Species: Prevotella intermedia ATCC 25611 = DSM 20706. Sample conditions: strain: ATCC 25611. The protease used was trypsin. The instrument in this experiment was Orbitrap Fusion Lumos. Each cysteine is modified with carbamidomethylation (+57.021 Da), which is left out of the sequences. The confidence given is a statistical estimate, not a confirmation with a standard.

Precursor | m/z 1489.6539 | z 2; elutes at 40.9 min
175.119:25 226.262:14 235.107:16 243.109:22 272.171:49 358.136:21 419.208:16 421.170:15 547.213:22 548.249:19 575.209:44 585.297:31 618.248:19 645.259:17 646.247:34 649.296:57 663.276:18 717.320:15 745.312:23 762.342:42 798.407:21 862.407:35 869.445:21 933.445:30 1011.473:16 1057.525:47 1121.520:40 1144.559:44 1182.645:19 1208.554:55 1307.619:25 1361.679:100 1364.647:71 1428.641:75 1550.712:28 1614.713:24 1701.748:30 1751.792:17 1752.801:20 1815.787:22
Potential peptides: {"YAADNGAVICQNSWGYSSTANVTEM(ox)PR": 0.99}
Modifications: oxidation on M25
Chemical formula: C125H188N36O45S2
Mass error: -1.3 ppm
Bonds covered: 17 of 26
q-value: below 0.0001
Stretches of unproven order: Y1-A2, A3-D4, N5-A7, I9-Q11, G15-Y16, S18-T19, N21-V22
Labelled peaks: y1 = 175.12; y2 = 272.17; y3 = 419.21; y4 = 548.25; y5 = 649.30; y7 = 862.41; y8 = 933.45; y10 = 1121.52; y11 = 1208.55; y13 = 1428.64; y14 = 1614.71; y15 = 1701.75; y16 = 1815.79; b2 = 235.11; b4 = 421.17; b7 = 663.28; b8 = 762.34; y5-64 = 585.30; y7-64 = 798.41; y8-64 = 869.45; y10-64 = 1057.53; y11-64 = 1144.56; y12-64 = 1307.62; y13-64 = 1364.65; y14-64 = 1550.71; y16-64 = 1751.79; b6-17 = 575.21; b7-18 = 645.26; b7-17 = 646.25; b8-17 = 745.31; internal-QN = 243.11; internal-ADNG = 358.14; y16-64 13C = 1752.80